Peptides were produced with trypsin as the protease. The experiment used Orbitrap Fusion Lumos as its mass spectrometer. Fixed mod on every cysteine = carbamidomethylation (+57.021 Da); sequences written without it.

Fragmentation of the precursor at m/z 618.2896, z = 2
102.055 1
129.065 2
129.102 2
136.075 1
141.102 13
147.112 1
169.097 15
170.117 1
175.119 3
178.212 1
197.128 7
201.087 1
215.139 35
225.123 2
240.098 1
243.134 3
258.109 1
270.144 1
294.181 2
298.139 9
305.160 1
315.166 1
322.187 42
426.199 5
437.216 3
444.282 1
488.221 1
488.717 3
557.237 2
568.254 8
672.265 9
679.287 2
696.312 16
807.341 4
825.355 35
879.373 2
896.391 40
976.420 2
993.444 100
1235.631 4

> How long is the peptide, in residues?
10 amino acid residues.

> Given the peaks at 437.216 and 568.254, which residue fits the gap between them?
Measured gap 131.038 versus residue mass 131.040: a match to methionine (M).

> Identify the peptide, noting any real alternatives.
EIPAEQMDFR
Posterior probability: 99%

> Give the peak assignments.
y8 (993.444), y2 (322.187), y7 (896.391), a2 (215.139), y6 (825.355), y5 (696.312), PA internal (169.097), PA-CO internal (141.102), PAEQMD internal (672.265), PAE internal (298.139), y4 (568.254), PAEQ internal (426.199), y6-H2O (807.341), y3 (437.216), y1 (175.119), b2 (243.134), y8-NH3++ (488.717), y8-NH3 (976.420), y5-NH3 (679.287), PAEQM internal (557.237), b2-H2O (225.123), y7-NH3 (879.373), y8-H2O++ (488.221), a1 (102.055), EQ-H2O internal (240.098), EQ internal (258.109), AE internal (201.087), y2-NH3 (305.160)

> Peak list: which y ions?
y1, y2, y3, y4, y5, y6, y7 and y8.

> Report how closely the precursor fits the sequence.
The computed m/z is 618.2899; the error is therefore -0.5 ppm.

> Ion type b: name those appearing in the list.
b2.